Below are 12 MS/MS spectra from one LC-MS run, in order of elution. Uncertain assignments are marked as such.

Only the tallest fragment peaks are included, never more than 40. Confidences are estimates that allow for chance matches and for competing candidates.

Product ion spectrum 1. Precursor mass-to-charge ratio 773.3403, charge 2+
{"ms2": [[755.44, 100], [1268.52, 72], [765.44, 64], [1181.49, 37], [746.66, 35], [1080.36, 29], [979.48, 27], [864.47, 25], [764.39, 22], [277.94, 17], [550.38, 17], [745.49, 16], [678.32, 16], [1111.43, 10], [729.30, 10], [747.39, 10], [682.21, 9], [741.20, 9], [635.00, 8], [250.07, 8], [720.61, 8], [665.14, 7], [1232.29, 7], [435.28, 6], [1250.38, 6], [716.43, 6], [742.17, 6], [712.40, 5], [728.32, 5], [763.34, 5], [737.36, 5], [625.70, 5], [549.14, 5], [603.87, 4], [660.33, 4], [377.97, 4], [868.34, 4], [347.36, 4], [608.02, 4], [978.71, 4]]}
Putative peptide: NYSTTDVSQDGSSGK - 0.99
Matched peaks:
  377.97 y4
  435.28 y5
  550.38 y6
  678.32 y7
  765.44 y8
  864.47 y9
  979.48 y10
  1080.36 y11
  1181.49 y12
  1268.52 y13
  635.00 y13++
  716.43 y14++
  277.94 b2
  682.21 b6
  868.34 b8
  1111.43 b10
  660.33 y7-H2O
  747.39 y8-H2O
  1250.38 y13-H2O
  549.14 b5-H2O
  665.14 b6-NH3
  763.34 b7-H2O
  250.07 a2

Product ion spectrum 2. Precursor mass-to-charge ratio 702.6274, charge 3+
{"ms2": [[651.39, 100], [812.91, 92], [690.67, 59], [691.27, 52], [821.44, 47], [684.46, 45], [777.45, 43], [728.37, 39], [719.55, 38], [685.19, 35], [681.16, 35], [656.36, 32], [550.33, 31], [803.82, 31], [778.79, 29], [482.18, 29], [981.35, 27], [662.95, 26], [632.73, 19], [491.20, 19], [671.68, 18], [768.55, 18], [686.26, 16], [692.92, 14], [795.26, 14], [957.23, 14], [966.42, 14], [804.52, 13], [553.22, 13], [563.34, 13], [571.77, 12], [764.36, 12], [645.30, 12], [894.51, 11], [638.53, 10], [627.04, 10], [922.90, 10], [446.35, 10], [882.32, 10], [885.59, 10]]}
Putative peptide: SSSGYAQNSNEC(+57.02)GLTNDSSK - 0.99
Matched peaks:
  550.33 y5
  651.39 y6
  764.36 y7
  821.44 y8
  981.35 y9
  491.20 y9++
  656.36 y12++
  777.45 y14++
  812.91 y15++
  894.51 y16++
  922.90 y17++
  966.42 y18++
  482.18 b5
  553.22 b6
  681.16 b7
  795.26 b8
  882.32 b9
  563.34 b11++
  671.68 b13++
  728.37 b14++
  778.79 b15++
  662.95 b13-H2O++
  719.55 b14-H2O++

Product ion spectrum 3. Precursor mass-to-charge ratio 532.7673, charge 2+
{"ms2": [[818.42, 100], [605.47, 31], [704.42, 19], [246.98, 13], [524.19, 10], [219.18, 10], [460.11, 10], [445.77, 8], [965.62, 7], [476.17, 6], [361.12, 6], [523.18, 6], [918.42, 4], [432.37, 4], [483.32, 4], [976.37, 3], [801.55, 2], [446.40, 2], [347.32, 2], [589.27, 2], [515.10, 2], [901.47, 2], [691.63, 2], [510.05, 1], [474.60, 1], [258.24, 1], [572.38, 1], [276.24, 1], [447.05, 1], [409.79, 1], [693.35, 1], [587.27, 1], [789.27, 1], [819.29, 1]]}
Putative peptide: VFNVEEAEK - 0.99
Matched peaks:
  476.17 y4
  605.47 y5
  704.42 y6
  818.42 y7
  965.62 y8
  483.32 y8++
  246.98 b2
  361.12 b3
  460.11 b4
  918.42 b8
  801.55 y7-NH3
  219.18 a2
  432.37 a4
  819.29 y7 isotope

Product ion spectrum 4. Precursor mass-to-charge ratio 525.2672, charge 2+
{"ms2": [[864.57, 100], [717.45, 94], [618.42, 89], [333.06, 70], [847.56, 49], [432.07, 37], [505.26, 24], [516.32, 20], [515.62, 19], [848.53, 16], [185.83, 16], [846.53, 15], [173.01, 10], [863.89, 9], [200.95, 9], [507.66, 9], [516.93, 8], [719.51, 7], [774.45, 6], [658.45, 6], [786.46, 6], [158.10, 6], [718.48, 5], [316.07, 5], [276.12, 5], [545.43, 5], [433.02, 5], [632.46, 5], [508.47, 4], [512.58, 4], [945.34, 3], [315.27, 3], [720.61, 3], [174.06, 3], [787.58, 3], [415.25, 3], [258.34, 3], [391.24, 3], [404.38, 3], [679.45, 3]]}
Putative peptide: NAFVINDEK - 0.99
Matched peaks:
  276.12 y2
  391.24 y3
  505.26 y4
  618.42 y5
  717.45 y6
  864.57 y7
  185.83 b2
  333.06 b3
  432.07 b4
  545.43 b5
  774.45 b7
  846.53 y7-H2O
  315.27 b3-H2O
  316.07 b3-NH3
  415.25 b4-NH3
  158.10 a2
  516.32 precursor-H2O++
  433.02 b4 isotope
  718.48 y6 isotope

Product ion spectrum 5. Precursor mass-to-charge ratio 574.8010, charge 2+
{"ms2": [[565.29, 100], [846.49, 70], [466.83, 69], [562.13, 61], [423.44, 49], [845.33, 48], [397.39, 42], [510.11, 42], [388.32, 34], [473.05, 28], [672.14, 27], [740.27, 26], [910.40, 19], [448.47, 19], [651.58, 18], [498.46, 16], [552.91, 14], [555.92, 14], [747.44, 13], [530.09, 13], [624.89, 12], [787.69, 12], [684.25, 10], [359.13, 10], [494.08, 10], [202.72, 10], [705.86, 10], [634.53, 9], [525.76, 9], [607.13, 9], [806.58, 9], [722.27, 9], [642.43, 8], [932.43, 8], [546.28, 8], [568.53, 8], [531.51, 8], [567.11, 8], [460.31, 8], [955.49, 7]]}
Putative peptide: TDPLAYEAIR - 0.55
Matched peaks:
  651.58 y5
  932.43 y8
  466.83 y8++
  498.46 b5
  634.53 y5-NH3

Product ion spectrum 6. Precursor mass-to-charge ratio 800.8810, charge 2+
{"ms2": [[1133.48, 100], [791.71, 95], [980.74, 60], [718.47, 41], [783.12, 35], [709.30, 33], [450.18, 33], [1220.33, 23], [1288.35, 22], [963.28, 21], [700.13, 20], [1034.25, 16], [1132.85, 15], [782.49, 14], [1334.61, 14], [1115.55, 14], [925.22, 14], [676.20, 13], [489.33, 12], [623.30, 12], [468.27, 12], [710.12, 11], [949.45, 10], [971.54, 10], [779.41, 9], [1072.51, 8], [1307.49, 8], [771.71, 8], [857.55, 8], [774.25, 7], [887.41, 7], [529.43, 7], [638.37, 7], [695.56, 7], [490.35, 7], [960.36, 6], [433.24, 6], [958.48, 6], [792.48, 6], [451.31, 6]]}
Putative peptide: AIKTDFDGDAVSNTF - 0.99
Matched peaks:
  468.27 y4
  638.37 y6
  925.22 y9
  1072.51 y10
  1288.35 y12
  676.20 b6
  963.28 b9
  1034.25 b10
  1133.48 b11
  1220.33 b12
  1334.61 b13
  718.47 b14++
  774.25 b7-NH3
  1115.55 b11-H2O
  709.30 y13++ or b14-H2O++
  791.71 precursor-H2O++

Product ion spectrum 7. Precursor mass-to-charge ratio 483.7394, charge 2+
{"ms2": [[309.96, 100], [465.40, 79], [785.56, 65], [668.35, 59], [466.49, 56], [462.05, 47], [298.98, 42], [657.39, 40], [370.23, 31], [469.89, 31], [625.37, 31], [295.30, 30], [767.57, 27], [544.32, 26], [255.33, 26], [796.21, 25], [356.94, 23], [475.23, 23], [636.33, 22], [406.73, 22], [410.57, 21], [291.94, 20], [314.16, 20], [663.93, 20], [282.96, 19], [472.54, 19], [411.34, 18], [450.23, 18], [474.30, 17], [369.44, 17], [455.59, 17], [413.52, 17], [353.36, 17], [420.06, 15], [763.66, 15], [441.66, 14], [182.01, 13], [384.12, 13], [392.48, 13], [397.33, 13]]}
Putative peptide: GIQGMGLQY - 0.98
Matched peaks:
  182.01 y1
  309.96 y2
  668.35 y6
  796.21 y7
  298.98 b3
  544.32 b6
  657.39 b7
  785.56 b8
  767.57 b8-H2O

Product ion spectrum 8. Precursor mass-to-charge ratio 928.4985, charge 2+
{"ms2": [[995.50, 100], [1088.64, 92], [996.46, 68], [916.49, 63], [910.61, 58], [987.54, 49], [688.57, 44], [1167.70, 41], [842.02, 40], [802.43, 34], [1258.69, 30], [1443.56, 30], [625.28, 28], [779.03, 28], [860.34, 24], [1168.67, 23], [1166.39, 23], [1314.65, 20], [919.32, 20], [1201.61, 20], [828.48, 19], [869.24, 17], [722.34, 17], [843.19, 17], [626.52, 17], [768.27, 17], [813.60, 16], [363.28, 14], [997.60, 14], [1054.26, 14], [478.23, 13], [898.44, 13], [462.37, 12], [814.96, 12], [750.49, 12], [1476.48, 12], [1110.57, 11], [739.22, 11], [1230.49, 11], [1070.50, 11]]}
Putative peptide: SLVIGQGITANNPIDTSR - 0.99
Matched peaks:
  363.28 y3
  478.23 y4
  688.57 y6
  802.43 y7
  916.49 y8
  987.54 y9
  1088.64 y10
  1201.61 y11
  1258.69 y12
  722.34 y14++
  779.03 y15++
  828.48 y16++
  1168.67 b12
  898.44 y8-H2O
  1070.50 y10-H2O
  750.49 b8-H2O

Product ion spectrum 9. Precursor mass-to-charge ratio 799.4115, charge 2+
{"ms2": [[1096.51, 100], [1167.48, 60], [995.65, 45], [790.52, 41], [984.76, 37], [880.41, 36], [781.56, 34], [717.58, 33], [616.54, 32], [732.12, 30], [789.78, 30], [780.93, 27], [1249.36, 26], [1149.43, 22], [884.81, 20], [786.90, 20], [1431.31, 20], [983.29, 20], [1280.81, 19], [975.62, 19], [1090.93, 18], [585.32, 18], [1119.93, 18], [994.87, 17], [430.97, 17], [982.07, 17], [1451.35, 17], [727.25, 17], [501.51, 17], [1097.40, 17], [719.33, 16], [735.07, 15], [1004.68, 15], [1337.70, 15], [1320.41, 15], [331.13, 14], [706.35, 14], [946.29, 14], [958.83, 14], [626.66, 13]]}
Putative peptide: VSMLATDYTDGLALK - 0.99
Matched peaks:
  331.13 y3
  501.51 y5
  616.54 y6
  717.58 y7
  880.41 y8
  995.65 y9
  1096.51 y10
  1167.48 y11
  1280.81 y12
  706.35 y13++
  585.32 b6-H2O
  790.52 precursor-H2O++

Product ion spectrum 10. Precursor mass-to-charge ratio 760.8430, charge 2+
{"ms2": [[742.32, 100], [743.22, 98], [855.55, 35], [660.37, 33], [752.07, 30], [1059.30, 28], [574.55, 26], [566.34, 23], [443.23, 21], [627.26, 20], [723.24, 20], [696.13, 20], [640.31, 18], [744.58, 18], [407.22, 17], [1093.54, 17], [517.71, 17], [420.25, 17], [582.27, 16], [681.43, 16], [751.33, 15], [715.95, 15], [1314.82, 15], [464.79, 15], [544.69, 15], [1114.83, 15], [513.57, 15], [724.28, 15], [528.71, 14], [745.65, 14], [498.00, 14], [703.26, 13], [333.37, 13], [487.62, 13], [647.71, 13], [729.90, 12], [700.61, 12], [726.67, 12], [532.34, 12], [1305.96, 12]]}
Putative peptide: C(+57.02)MDVC(+57.02)PMELRPL - 0.40
Matched peaks:
  627.26 y5
  855.55 y7
  1114.83 y9
  407.22 b3
  752.07 precursor-H2O++

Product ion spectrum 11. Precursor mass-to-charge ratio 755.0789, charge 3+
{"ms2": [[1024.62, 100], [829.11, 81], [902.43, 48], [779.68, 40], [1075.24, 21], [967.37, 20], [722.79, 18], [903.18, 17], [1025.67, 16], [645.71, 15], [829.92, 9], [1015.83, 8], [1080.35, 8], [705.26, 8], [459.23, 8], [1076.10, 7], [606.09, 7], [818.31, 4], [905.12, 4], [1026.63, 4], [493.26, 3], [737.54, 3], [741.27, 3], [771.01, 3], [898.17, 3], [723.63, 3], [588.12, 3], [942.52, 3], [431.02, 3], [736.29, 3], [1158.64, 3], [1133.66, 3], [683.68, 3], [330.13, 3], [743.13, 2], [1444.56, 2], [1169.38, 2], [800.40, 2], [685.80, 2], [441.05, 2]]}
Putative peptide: ITDEFVLPTIIDTAEDKTIK selected as M+1 - 0.90
Matched peaks:
  1133.66 y10
  1444.56 y13
  722.79 y13++
  779.68 y14++
  829.11 y15++
  902.43 y16++
  967.37 y17++
  1024.62 y18++
  1075.24 y19++
  330.13 b3
  459.23 b4
  606.09 b5
  705.26 b6
  818.31 b7
  441.05 b4-H2O
  588.12 b5-H2O
  800.40 b7-H2O
  942.52 b17-H2O++
  1015.83 y18-H2O++ or y18-NH3++

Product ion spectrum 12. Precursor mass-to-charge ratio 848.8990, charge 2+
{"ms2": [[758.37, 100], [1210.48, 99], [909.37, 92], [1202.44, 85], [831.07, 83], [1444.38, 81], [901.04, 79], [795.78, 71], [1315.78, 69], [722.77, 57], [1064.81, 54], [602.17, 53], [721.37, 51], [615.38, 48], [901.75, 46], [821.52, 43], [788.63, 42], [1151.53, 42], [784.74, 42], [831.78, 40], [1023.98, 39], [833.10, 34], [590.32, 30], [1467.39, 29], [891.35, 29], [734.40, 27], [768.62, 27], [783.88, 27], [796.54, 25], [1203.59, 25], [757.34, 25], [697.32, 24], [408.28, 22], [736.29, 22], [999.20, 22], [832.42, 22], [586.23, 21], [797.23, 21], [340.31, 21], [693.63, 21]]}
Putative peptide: ESQSNEIIDSVIEAY - 0.85
Matched peaks:
  909.37 y8
  1151.53 y10
  1202.44 b11
  1315.78 b12
  1444.38 b13
  891.35 y8-H2O
  999.20 b9-NH3
  1203.59 b11 isotope

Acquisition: Organisms in this study: Acetobacterium wieringae and Anaerotignum neopropionicum DSM 3847. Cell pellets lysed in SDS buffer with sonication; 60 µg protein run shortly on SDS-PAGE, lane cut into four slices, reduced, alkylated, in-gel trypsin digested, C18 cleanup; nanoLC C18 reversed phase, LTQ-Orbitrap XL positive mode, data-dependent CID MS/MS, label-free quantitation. Sample details: strain: Acetobacterium wieringae strain JM + Anaerotignum neopropionicum DSM 3847; material: cell pellet; treatment: carbon monoxide with 20 mM acetate; medium: basal medium with 1 mM formate, 0.1 g/L yeast extract, 20 mM acetate, CO/N2/CO2 (50:30:20) headspace; time: day 15; extract: SDS lysate, in-gel trypsin digest; fraction: gel slice 2. Enzymatic digestion was performed using trypsin. Fragmentation by CID. Fragments were measured at unit resolution, so match them within 0.5 m/z.